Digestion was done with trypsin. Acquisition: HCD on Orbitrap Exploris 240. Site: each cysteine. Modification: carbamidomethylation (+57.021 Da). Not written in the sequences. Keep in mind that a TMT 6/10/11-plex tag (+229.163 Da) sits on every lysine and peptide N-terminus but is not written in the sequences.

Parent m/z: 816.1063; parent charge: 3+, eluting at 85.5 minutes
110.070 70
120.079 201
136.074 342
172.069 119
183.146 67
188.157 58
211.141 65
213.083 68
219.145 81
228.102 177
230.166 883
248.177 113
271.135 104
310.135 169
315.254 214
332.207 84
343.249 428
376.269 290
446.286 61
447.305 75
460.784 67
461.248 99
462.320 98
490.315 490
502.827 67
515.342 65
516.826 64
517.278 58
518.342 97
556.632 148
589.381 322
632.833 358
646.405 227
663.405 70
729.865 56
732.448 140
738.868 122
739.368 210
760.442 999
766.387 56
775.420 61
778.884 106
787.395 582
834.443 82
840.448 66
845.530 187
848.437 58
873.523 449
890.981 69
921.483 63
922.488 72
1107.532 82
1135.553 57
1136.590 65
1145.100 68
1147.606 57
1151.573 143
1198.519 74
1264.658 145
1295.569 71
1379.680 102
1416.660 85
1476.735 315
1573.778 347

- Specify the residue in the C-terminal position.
  K (lysine).

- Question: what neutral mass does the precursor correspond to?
  Evaluating 3 × (m/z − 1.00728) gives 2445.297 Da.

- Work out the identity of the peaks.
  376.269 is y1, 663.405 is y3, 332.207 is y3(2+), 921.483 is y5, 461.248 is y5(2+), 1151.573 is y7, 1264.658 is y8, 632.833 is y8(2+), 1379.680 is y9, 1476.735 is y10, 738.868 is y10(2+), 1573.778 is y11, 787.395 is y11(2+), 343.249 is b1, 490.315 is b2, 589.381 is b3, 646.405 is b4, 760.442 is b5, 873.523 is b6, 515.342 is y2-NH3, 775.420 is y4-NH3, 729.865 is y10-H2O(2+), 778.884 is y11-NH3(2+), 315.254 is a1, 462.320 is a2, 732.448 is a5, 845.530 is a6, 172.069 is GN internal, 183.146 is LP-CO internal, 211.141 is LP internal, 213.083 is PD internal, 271.135 is VGN internal, 310.135 is PPD internal, 120.079 is imm(F), 230.166 is cleaved tag, 739.368 is y10(2+) 13C, 922.488 is y5 13C

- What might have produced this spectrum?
  LFVGNLPPDITEEEMRK
P(correct): 99%

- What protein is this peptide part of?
  Non-POU domain-containing octamer-binding protein (Nono, Q99K48), residues 78 to 94.